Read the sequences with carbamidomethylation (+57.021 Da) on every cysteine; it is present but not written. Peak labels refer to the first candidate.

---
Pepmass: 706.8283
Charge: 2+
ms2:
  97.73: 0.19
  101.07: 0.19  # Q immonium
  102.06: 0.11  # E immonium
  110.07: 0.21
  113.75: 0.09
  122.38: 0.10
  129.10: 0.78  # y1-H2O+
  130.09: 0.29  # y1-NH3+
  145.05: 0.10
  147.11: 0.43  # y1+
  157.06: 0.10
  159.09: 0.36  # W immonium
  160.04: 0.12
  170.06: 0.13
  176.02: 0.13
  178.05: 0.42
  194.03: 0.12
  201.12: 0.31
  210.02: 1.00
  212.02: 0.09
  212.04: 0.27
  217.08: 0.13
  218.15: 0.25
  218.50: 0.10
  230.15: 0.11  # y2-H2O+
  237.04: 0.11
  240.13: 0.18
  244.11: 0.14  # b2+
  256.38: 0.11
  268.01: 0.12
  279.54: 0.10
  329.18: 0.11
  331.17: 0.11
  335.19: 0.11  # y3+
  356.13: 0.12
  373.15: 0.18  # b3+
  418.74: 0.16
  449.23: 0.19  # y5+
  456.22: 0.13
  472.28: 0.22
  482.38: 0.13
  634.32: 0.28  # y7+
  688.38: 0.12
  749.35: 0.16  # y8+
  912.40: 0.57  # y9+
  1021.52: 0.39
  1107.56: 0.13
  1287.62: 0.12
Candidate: WGEKYDGQGGSTK [firm]
Theoretical neutral mass: 1411.6368 Da
Precursor error: +3.7 ppm
Precursor neutral mass: 1411.642 Da

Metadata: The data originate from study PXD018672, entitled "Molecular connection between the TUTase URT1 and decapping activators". The sample under study is from Arabidopsis thaliana. The protein sample was treated with trypsin for digestion.